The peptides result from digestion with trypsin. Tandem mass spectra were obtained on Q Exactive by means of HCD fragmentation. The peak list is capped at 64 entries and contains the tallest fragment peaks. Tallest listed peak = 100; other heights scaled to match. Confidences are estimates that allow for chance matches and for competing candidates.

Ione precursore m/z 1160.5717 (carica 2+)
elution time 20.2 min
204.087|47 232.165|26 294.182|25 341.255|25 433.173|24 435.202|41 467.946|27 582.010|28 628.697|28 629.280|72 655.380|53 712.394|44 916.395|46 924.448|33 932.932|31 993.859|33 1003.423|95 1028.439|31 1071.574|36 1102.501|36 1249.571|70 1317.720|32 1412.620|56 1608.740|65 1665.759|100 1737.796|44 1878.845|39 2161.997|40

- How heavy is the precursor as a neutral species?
  2319.129 Da, found by subtracting 1.00728 from the m/z and multiplying the difference by 2.

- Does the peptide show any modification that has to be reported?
  Yes - carbamidomethylation on C19.

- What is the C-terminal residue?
  Lysine, i.e. K.

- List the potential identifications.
  VKLDQAGPVYFVSGTEGHC(+57.02)QK
Reliability: 99%

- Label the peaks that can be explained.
  b3 = 341.255 | y3 = 435.202 | y5 = 629.280 | b6 = 655.380 | b7 = 712.394 | y8 = 916.395 | y17 2+ = 932.932 | y9 = 1003.423 | b10 = 1071.574 | y10 = 1102.501 | y11 = 1249.571 | b12 = 1317.720 | y12 = 1412.620 | y14 = 1608.740 | y15 = 1665.759

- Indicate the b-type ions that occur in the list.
  b3, b6, b7, b10 and b12.